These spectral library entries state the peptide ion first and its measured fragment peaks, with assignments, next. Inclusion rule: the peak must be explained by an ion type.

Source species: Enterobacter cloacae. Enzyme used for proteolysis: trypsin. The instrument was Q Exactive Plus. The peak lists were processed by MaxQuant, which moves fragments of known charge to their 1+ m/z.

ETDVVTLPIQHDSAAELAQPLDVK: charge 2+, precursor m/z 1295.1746
246.18: 9 (y_2),
326.17: 7 (internal PLD),
346.13: 5 (b_3),
425.24: 4 (internal PLDV),
427.18: 5 (b_4-H2O),
445.19: 9 (b_4),
544.27: 4 (b_5),
571.35: 32 (y_5),
627.30: 10 (b_6-H2O),
645.31: 6 (b_6),
682.38: 3 (y_6-NH3),
740.39: 10 (b_7-H2O),
758.40: 4 (b_7),
770.44: 5 (y_7),
883.53: 4 (y_8),
1023.55: 5 (y_19^2+),
1083.62: 3 (y_10),
1241.68: 5 (y_12),
1356.71: 6 (y_13),
1493.77: 13 (y_14),
1831.96: 100 (y_17),
1890.94: 3 (b_18),
1891.95: 5 (b_18 iso1),
1945.05: 8 (y_18),
2019.01: 19 (b_19),
2046.08: 7 (y_19),
2244.23: 4 (y_21),
2589.35: 45 (prec)
How sure: very strong

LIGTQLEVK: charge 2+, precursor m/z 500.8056
72.08: 13 (V immonium),
84.04: 4 (E-H2O immonium),
84.08: 6 (K-NH3 immonium),
86.10: 100 (L/I immonium),
101.07: 5 (Q immonium),
102.06: 3 (E immonium),
129.10: 7 (y_1-H2O),
147.11: 5 (y_1),
199.18: 52 (a_2),
227.18: 7 (b_2),
246.18: 4 (y_2),
287.14: 4 (internal GTQ),
400.22: 4 (internal IGTQ),
488.31: 3 (y_4),
756.43: 6 (y_7-H2O),
774.44: 51 (y_7),
887.52: 7 (y_8)
How sure: very strong

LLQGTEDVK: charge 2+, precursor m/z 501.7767
72.08: 14 (V immonium),
84.05: 9 (E-H2O immonium),
84.08: 5 (K-NH3 immonium),
86.10: 100 (L/I immonium),
101.07: 20 (Q immonium),
129.10: 9 (y_1-H2O),
130.09: 4 (y_1-NH3),
147.11: 12 (y_1),
199.18: 59 (a_2),
227.18: 16 (b_2),
242.15: 5 (internal LQ),
246.18: 23 (y_2),
361.21: 6 (y_3),
591.30: 4 (y_5),
648.32: 40 (y_6),
758.37: 22 (y_7-H2O),
759.36: 40 (y_7-NH3),
776.38: 21 (y_7),
889.46: 9 (y_8)
How sure: very strong

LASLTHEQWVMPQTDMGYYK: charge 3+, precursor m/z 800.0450
226.12: 7 (internal PQ),
310.18: 5 (y_2),
442.19: 7 (internal PQTD),
530.26: 7 (y_4),
661.30: 11 (y_5),
752.40: 6 (b_7),
776.32: 6 (y_6),
877.38: 20 (y_7),
880.45: 23 (b_8),
988.41: 6 (y_8-NH3),
1005.43: 7 (y_8),
1038.54: 20 (a_9),
1048.53: 7 (b_9-H2O),
1066.53: 41 (b_9),
1085.47: 10 (y_9-NH3),
1102.49: 100 (y_9),
1165.60: 31 (b_10),
1233.53: 19 (y_10),
1296.64: 17 (b_11)
How sure: very strong